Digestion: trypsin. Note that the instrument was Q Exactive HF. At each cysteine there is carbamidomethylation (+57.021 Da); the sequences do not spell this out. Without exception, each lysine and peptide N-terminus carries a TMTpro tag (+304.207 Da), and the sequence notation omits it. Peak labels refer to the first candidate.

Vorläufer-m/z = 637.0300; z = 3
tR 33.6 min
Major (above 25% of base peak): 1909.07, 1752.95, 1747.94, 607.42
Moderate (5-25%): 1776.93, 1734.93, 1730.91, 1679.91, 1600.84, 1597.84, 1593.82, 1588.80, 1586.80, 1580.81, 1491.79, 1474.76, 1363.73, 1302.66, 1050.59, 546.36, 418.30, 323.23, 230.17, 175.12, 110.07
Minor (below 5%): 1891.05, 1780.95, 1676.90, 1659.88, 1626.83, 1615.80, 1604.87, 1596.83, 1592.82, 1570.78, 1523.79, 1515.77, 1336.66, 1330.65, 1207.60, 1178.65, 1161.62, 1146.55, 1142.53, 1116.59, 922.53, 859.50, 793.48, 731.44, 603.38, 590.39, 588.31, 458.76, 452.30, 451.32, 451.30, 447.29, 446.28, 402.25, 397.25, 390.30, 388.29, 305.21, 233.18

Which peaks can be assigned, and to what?
y1 (175.12), y2 (607.42), y4 (793.48), y4²⁺ (397.25), y5 (922.53), y7 (1050.59), y8 (1178.65), y10 (1363.73), y11 (1491.79), b1 (418.30), b2 (546.36), b3 (603.38), b4 (731.44), b5 (859.50), b8 (1116.59), b10 (1302.66), y2-NH3 (590.39), y8-NH3 (1161.62), y11-NH3 (1474.76), a1 (390.30), precursor (1909.07), cleaved tag (305.21)

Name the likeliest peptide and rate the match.
LQGQQGAEADKR (99%)